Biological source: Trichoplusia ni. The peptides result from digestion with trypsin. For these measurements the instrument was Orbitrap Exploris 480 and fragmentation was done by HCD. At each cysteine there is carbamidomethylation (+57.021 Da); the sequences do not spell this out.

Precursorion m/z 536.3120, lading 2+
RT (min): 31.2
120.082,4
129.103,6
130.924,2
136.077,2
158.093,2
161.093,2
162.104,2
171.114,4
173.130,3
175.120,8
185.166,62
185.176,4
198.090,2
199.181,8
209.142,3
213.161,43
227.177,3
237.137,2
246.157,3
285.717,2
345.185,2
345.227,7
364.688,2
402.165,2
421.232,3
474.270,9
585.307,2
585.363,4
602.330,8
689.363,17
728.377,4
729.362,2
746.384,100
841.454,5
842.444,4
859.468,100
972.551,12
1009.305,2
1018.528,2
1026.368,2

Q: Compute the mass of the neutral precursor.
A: The expression (m/z − 1.00728) × 2 evaluates to 1070.609 Da.

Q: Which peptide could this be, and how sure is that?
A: VLLGSQEVAR [0.99]

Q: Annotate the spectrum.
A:
746.384  y7
859.468  y8
185.166  a2
213.161  b2
689.363  y6
972.551  y9
474.270  y4
199.181  int LL-CO
602.330  y5
175.120  y1
345.227  y3
841.454  y8-H2O
171.114  int LG
842.444  y8-NH3
728.377  y7-H2O
421.232  y8-H2O++
246.157  y2
227.177  int LL
585.307  y5-NH3
402.165  int GSQE
729.362  y7-NH3
345.185  y6++
364.688  y7-H2O++
158.093  y1-NH3